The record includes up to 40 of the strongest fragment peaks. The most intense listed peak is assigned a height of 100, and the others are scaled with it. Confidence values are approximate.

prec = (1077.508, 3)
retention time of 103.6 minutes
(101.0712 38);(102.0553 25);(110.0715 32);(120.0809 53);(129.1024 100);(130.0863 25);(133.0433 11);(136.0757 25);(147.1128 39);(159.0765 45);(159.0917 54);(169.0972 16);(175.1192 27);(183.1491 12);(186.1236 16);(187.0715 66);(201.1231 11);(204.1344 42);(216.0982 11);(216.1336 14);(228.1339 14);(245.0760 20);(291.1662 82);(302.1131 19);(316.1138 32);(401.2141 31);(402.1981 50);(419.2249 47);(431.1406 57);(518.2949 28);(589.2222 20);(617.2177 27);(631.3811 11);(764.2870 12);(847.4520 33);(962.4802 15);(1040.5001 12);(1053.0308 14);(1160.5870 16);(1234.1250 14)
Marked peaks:
m/z 129.1024: y1-H2O
m/z 291.1662: y3
m/z 187.0715: b2
m/z 431.1406: b4
m/z 159.0917: Imm-W
m/z 120.0809: Imm-F
m/z 402.1981: y4-NH3
m/z 419.2249: y4
m/z 159.0765: a2
m/z 204.1344: y2
m/z 147.1128: y1
m/z 101.0712: Imm-Q
m/z 847.4520: y8
m/z 316.1138: b3
m/z 401.2141: y4-H2O
m/z 518.2949: y5
m/z 617.2177: b5
m/z 130.0863: y1-NH3
m/z 102.0553: Imm-E
m/z 589.2222: a5
m/z 245.0760: int. ED
m/z 302.1131: int. DW
m/z 186.1236: y2-H2O
m/z 1160.5870: y21++
m/z 962.4802: y9
m/z 228.1339: int. LN
m/z 216.1336: int. SK
m/z 1053.0308: y19++
m/z 1234.1250: y22++
m/z 764.2870: b6
m/z 216.0982: int. QS
m/z 631.3811: y6
Top hit: DAEDWFFSKTEELNREVATN(+0.98)SELVQSGK
Match confidence: good
Calculated mass: 3229.5051 Da
Explained intensity: 88%
From protein: Keratin, type I cytoskeletal 17 (KRT17, Q04695)
Protein's organism: Homo sapiens
Precursor neutral mass: 3229.502 Da
Order not shown by the fragments: D1-A2, S8-K9, T10-T19, S21-E22

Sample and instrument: Source organism: Homo sapiens. Proteins were subjected to digestion with trypsin. Peptides were fragmented with HCD.